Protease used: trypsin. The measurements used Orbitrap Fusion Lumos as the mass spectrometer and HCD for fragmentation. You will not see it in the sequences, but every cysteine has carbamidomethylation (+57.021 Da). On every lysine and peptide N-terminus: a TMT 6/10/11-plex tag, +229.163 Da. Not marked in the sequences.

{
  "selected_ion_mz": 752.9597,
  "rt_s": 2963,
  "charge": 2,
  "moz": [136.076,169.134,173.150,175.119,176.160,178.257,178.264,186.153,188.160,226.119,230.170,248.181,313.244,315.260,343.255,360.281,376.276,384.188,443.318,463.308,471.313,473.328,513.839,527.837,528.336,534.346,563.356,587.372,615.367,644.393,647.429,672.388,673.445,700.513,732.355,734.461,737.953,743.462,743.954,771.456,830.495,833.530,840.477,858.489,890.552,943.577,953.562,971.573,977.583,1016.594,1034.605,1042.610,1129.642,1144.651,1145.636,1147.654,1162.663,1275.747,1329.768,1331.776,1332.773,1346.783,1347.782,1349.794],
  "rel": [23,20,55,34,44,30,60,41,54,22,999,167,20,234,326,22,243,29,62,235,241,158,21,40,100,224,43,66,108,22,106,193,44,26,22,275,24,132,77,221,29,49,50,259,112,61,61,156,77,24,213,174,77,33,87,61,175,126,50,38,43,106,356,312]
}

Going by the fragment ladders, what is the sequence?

A neutral mass of 1503.905 Da follows from the precursor at m/z 752.9597 with charge 2+.

y ladder, read from the C-terminal end, beginning with water plus a proton (19.018):
y1 376.276: +357.258 = K(+229.16)
y2 463.308: +87.032 = S
y3 534.346: +71.038 = A
y4 647.429: +113.083 = L/I
y5 734.461: +87.032 = S
y6 833.530: +99.069 = V
y7 890.552: +57.022 = G
y8 977.583: +87.031 = S
y9 1034.605: +57.022 = G
y10 1162.663: +128.058 = Q
From the last y ion to the whole peptide (MH+): 342.25 = L/I with the terminal +229.16

b ladder, read from the N-terminal end, beginning with a proton (1.007):
b1 343.255: +342.248 = L/I with the terminal +229.16
b2 471.313: +128.058 = Q
b3 528.336: +57.023 = G
b4 615.367: +87.031 = S
b5 672.388: +57.021 = G
b6 771.456: +99.068 = V
b7 858.489: +87.033 = S
b8 971.573: +113.084 = L/I
b9 1042.610: +71.037 = A
b10 1129.642: +87.032 = S
Difference between MH+ less water and the last b ion: 357.26 = K(+229.16)

With a calculated mass of 1503.903 Da, LQGSGVSLASK is the matched peptide. The steps do not tell L from I, so the letters chosen there are not shown by the ladders.

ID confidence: secure
Explained peaks:
ion	m/z
tag ion	230.170
b(1)+	343.255
y(5)+	734.461
b(7)+	858.489
y(1)+	376.276
b(2)+	471.313
y(2)+	463.308
a(1)+	315.260
y(3)+	534.346
b(6)+	771.456
y(9)+	1034.605
b(5)+	672.388
y(10)+	1162.663
b(9)+	1042.610
b(8)+	971.573
a(6)+	743.462
y(7)+	890.552
b(4)+	615.367
y(4)+	647.429
b(3)+	528.336
y(10)-NH3+	1145.636
y(8)+	977.583
p-H2O++	743.954
b(10)+	1129.642
a(4)+	587.372
a(2)+	443.318
a(8)+	943.577
b(8)-H2O+	953.562
b(7)-H2O+	840.477
y(6)+	833.530
y(10)-H2O+	1144.651
a(7)+	830.495
y(9)-H2O+	1016.594
a(5)+	644.393